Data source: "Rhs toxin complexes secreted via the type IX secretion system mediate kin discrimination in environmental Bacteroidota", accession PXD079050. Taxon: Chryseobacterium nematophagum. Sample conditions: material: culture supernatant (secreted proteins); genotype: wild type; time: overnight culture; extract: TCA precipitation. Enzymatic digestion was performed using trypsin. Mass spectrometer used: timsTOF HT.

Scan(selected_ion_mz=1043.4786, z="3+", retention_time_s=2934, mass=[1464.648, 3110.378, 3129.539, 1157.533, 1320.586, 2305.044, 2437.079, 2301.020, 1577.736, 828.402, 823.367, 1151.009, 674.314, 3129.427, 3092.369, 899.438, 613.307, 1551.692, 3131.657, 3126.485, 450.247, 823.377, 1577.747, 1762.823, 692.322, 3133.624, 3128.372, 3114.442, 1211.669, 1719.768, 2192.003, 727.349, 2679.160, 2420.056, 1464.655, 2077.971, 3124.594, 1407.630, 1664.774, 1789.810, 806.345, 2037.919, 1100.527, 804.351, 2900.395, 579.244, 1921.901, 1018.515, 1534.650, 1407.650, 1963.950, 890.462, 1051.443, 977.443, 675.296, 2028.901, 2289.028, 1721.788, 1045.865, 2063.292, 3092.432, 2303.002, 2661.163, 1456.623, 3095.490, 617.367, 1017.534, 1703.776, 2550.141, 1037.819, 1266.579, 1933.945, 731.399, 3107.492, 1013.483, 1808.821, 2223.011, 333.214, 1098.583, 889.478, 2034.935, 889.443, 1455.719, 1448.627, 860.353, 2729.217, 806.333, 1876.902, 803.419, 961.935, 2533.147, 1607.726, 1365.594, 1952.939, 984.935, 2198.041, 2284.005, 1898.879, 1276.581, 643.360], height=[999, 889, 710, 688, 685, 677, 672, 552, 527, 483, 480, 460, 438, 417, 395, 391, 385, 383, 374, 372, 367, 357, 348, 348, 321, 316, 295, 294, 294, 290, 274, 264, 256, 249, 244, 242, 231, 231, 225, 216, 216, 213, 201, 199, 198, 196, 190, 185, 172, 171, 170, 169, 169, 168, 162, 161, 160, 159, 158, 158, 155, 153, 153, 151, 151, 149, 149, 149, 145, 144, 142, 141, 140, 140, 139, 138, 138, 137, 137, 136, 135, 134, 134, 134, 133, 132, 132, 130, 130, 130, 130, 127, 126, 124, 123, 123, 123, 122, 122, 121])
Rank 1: AEYNTLMNNN(deam)SLGQIGSYGSNATNYGFAR, probability 55%; else AEYNTLMNNNSLGQ(deam)IGSYGSNATNYGFAR, probability 15%; else AEYNTLMNNNSLGQIGSYGSNATNYGFAR as its M+1 isotope, probability 15%; else AEYNTLMNN(deam)NSLGQIGSYGSNATNYGFAR, probability 10%
Fragment ions for the first candidate: 450.247 y4+, 579.244 b5+, 613.307 y5+, 674.314 b6-H2O+, 675.296 b6-NH3+, 692.322 b6+, 727.349 y6+, 806.345 b7-NH3+, 823.367 b7+, 828.402 y7+, 899.438 y8+, 1013.483 y9+, 1051.443 b9+, 1100.527 y10+, 1157.533 y11+, 1266.579 y24-H2O++, 1320.586 y12+, 1407.630 y13+, 1464.648 y14+, 1464.655 y27++, 1534.650 b14-NH3+, 1551.692 b14+, 1577.736 y15+, 1664.774 b15+, 1703.776 b16-H2O+, 1721.788 b16+, 1762.823 y17+, 1808.821 b17+, 2028.901 b19+, 2077.971 y20+, 2192.003 y21+, 2284.005 b22-NH3+, 2289.028 y22-NH3+, 2301.020 b22+, 2420.056 y23-NH3+, 2437.079 y23+, 2533.147 y24-NH3+, 2550.141 y24+, 2661.163 b25-H2O+, 2679.160 b25+